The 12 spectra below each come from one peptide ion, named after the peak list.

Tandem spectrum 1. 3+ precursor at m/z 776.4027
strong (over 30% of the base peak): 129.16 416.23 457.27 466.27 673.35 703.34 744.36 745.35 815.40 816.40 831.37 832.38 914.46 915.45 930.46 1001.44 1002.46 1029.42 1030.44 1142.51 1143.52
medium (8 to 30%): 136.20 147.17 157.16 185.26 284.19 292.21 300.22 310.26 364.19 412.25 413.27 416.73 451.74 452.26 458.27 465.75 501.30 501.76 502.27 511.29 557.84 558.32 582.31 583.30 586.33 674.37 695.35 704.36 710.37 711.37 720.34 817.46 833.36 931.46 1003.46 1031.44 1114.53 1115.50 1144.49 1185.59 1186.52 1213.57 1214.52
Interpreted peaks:
147.17: y1
310.26: y2
457.27: y3
586.33: y4
673.35: y5
744.36: y6
815.40: y7
914.46: y8
1029.42: y9
1142.51: y10
1213.57: y11
129.16: b2
703.34: b7
831.37: b8
416.23: b8++
930.46: b9
465.75: b9++
1001.44: b10
501.30: b10++
1114.53: b11
557.84: b11++
1185.59: b12
292.21: b3 or y2-H2O
136.20: Y immonium
674.37: y5 M+1
704.36: b7 M+1
745.35: y6 M+1
832.38: b8 M+1
1186.52: b12 M+1
1214.52: y11 M+1
Sequence: AGYKPGEQVALALDVAASEFYK (prob. 0.99)
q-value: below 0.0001
Observed mass: 2326.186 Da

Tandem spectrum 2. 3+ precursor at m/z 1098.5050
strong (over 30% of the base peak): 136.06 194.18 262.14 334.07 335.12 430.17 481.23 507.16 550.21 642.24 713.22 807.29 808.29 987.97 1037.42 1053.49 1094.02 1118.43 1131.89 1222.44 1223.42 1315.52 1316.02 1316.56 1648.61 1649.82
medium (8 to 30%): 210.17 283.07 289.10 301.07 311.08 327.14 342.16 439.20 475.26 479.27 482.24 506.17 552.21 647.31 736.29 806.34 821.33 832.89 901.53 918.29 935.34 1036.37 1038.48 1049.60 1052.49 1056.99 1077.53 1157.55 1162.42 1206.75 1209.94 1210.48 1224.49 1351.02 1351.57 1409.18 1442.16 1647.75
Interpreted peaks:
262.14: y2
506.17: y4
311.08: y5++
807.29: y7
935.34: y8
1036.37: y9
1222.44: y10
1647.75: y14
806.34: y20+++
1315.52: y22++
1351.02: y23++
334.07: b3
481.23: b4
439.20: b8++
918.29: y8-NH3
647.31: b6-H2O
136.06: Y immonium
482.24: b4 M+1
1223.42: y10 M+1
Sequence: GIYFIAPDEHYPDKPTQVWTQGEDEDSR (prob. 0.90)
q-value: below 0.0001
Observed mass: 3292.493 Da

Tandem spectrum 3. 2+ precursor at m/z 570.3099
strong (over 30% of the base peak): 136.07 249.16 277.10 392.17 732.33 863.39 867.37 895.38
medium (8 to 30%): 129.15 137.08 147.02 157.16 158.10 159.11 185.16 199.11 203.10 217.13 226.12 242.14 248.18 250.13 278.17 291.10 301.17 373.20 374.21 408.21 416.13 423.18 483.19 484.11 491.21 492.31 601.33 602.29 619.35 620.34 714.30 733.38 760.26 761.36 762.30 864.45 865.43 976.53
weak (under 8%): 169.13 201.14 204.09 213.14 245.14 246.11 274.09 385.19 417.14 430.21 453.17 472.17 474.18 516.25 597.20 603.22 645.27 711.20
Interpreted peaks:
147.02: y1
291.10: y3
392.17: y4
491.21: y5
246.11: y5++
619.35: y6
732.33: y7
863.39: y8
976.53: y9
277.10: b2
408.21: b3
129.15: y1-H2O
274.09: y3-NH3
474.18: y5-NH3
602.29: y6-NH3
249.16: a2
492.31: y5 M+1
603.22: y6-NH3 M+1
620.34: y6 M+1
733.38: y7 M+1
864.45: y8 M+1
Sequence: YLMLQVTGSK (prob. 0.99)
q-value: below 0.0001
Observed mass: 1138.605 Da

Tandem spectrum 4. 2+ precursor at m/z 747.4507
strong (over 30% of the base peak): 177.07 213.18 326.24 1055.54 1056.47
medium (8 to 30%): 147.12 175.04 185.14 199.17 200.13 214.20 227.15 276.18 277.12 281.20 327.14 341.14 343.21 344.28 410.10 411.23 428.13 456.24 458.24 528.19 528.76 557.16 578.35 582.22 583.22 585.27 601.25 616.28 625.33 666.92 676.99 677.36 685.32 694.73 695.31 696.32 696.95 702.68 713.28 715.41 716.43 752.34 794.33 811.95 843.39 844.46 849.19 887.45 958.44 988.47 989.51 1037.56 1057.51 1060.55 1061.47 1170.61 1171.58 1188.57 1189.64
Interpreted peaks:
147.12: y1
343.21: y3
456.24: y4
715.41: y7
843.39: y9
958.44: y10
1055.54: y11
213.18: b2
326.24: b3
1037.56: y11-H2O
185.14: a2
411.23: a4
844.46: y9 M+1
1056.47: y11 M+1
Sequence: VLLLPDGASATLPVK (prob. 0.99)
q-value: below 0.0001
Observed mass: 1492.887 Da

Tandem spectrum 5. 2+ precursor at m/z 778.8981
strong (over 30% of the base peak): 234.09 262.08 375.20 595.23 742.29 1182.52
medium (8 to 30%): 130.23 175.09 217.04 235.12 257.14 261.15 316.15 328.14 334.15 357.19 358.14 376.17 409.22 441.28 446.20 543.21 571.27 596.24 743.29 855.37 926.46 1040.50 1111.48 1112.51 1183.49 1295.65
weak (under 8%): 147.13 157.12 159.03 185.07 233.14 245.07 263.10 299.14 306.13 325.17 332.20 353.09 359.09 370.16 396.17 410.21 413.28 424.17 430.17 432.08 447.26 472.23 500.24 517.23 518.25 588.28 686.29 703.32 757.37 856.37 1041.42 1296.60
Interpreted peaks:
147.13: y1
409.22: y3
595.23: y4
742.29: y5
855.37: y6
926.46: y7
1040.50: y8
1111.48: y9
1182.52: y10
375.20: b3
446.20: b4
517.23: b5
357.19: b3-H2O
358.14: b3-NH3
500.24: b5-NH3
234.09: a2
262.08: y2 or b2
1295.65: y11 or b11
159.03: W immonium
359.09: b3-NH3 M+1
376.17: b3 M+1
410.21: y3 M+1
596.24: y4 M+1
743.29: y5 M+1
856.37: y6 M+1
1041.42: y8 M+1
1112.51: y9 M+1
1183.49: y10 M+1
Sequence: NFLAANALFWFDK (prob. 0.99)
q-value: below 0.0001
Observed mass: 1555.782 Da

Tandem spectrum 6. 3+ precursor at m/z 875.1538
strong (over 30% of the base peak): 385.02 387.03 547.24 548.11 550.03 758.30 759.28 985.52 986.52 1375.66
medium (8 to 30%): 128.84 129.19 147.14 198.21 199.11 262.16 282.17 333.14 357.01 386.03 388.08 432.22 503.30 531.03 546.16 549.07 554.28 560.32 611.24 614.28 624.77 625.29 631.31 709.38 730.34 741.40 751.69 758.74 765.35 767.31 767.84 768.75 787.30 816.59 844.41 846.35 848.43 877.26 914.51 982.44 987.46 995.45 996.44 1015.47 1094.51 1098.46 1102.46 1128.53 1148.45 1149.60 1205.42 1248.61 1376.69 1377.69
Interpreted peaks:
147.14: y1
848.43: y8
995.45: y9
1094.51: y10
1375.66: y13
741.40: b7
982.44: b9
560.32: b10++
1248.61: b11
624.77: b11++
765.35: b14++
282.17: b3-NH3
611.24: b6-NH3
548.11: y15+++ or y10++
709.38: b13++ or y19+++
996.44: y9 M+1
1376.69: y13 M+1
Sequence: KLGISEIQLHEPALVFGDSSNLKK (prob. 0.90)
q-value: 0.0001
Observed mass: 2622.440 Da

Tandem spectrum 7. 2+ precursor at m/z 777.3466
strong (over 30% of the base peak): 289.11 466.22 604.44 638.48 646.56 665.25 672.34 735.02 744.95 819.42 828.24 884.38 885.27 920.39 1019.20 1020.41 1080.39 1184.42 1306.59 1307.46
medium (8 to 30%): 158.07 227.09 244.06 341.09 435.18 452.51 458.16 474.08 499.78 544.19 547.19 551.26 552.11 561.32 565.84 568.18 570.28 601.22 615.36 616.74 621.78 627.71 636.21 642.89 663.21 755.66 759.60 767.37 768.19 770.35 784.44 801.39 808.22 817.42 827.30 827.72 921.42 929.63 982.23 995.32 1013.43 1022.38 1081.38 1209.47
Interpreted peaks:
544.19: y5
672.34: y6
819.42: y7
920.39: y8
1080.39: y9
1209.47: y10
1306.59: y11
474.08: b4
735.02: b6
158.07: y1-NH3
801.39: y7-H2O
768.19: precursor-H2O++
921.42: y8 M+1
Sequence: SC[+57.0215]PEC[+57.0215]TFQAVAQR (prob. 0.99)
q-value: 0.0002
Observed mass: 1552.679 Da

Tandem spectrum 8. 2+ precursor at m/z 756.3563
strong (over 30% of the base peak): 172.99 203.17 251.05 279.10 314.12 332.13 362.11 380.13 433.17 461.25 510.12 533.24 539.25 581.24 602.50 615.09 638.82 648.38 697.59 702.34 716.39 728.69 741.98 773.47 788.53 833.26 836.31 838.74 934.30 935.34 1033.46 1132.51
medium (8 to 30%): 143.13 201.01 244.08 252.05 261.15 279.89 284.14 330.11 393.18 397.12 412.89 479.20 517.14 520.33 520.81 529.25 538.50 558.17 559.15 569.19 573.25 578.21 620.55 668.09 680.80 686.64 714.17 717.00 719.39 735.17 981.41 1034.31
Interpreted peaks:
261.15: y2
332.13: y3
461.25: y4
719.39: y6
833.26: y7
934.30: y8
1033.46: y9
517.14: y9++
1132.51: y10
279.10: b2
380.13: b3
479.20: b4
578.21: b5
244.08: y2-NH3
314.12: y3-H2O
573.25: y5-NH3
362.11: b3-H2O
251.05: a2
935.34: y8 M+1
1034.31: y9 M+1
Sequence: FMTVVTNEEEANK (prob. 0.99)
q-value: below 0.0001
Observed mass: 1510.698 Da

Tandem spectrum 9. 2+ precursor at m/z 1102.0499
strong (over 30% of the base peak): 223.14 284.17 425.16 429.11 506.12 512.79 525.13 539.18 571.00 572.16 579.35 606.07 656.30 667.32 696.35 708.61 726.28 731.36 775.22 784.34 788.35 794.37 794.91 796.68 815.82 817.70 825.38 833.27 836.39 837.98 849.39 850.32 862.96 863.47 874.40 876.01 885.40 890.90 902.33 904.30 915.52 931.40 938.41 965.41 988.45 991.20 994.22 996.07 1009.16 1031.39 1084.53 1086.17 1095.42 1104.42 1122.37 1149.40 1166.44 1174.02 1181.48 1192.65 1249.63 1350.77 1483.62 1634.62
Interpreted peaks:
850.32: y7
994.22: y9
1095.42: y10
1166.44: y11
284.17: b3
696.35: b7
825.38: b8
938.41: b9
Sequence: VAIINQGEIVATGSPEEM[+15.9949]SNK (prob. 0.90)
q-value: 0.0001
Observed mass: 2202.085 Da

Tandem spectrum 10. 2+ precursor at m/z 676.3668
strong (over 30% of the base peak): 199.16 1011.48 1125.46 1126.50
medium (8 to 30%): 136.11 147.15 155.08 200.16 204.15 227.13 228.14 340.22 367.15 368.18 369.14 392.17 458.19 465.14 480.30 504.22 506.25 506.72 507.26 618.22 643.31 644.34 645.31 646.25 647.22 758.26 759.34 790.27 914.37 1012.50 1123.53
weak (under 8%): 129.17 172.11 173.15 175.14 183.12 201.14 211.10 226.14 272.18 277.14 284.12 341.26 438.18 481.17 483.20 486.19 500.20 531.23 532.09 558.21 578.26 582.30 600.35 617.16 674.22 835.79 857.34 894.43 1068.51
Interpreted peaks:
147.15: y1
204.15: y2
367.15: y3
480.30: y4
643.31: y5
758.26: y6
857.34: y7
914.37: y8
458.19: y8++
1011.48: y9
506.25: y9++
1068.51: y10
1125.46: y11
227.13: b2
284.12: b3
438.18: b5
199.16: a2
136.11: Y immonium
368.18: y3 M+1
481.17: y4 M+1
644.34: y5 M+1
1012.50: y9 M+1
1126.50: y11 M+1
Sequence: IIGGPGVDYLYGK (prob. 0.99)
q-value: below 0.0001
Observed mass: 1350.719 Da

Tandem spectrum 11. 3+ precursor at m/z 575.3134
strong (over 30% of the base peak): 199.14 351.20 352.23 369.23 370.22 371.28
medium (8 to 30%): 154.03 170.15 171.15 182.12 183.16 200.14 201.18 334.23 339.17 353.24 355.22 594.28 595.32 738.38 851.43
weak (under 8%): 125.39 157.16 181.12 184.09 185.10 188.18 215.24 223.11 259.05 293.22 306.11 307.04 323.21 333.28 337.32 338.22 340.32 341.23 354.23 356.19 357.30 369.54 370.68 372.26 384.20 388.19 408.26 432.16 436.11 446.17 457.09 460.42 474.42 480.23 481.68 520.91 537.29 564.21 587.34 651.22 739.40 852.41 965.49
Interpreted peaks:
651.22: y5
738.38: y6
851.43: y7
564.21: b5
223.11: a2
352.23: a3
852.41: y7 M+1
Sequence: SYEALPVIISDFLTR (prob. 0.85)
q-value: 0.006
Observed mass: 1722.918 Da

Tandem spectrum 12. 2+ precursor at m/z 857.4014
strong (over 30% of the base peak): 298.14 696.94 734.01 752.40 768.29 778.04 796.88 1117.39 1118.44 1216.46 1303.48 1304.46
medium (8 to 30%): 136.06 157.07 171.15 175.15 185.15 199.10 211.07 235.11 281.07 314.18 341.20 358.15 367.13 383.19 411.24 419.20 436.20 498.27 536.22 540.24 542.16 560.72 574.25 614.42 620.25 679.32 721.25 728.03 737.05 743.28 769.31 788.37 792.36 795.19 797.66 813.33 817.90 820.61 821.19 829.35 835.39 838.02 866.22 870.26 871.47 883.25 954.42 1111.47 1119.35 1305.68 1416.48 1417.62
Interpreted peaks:
175.15: y1
436.20: y3
768.29: y6
883.25: y7
954.42: y8
1117.39: y9
1216.46: y10
1303.48: y11
1416.48: y12
185.15: b2
298.14: b3
411.24: b4
498.27: b5
419.20: y3-NH3
620.25: y5-NH3
813.33: b8-H2O
383.19: a4
157.07: a2 or y1-H2O
136.06: Y immonium
769.31: y6 M+1
1118.44: y9 M+1
1304.46: y11 M+1
Sequence: SPLLSVYADMSNTC[+57.0215]R (prob. 0.99)
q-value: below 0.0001
Observed mass: 1712.788 Da

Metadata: Sampled organism(s): Trichodesmium erythraeum IMS101. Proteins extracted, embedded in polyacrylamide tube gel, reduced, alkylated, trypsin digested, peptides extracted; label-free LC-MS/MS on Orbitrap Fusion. The sample: strain: IMS101. The proteins had been digested by trypsin. Spectra from Orbitrap Fusion. Fragment tolerance: 0.5 m/z.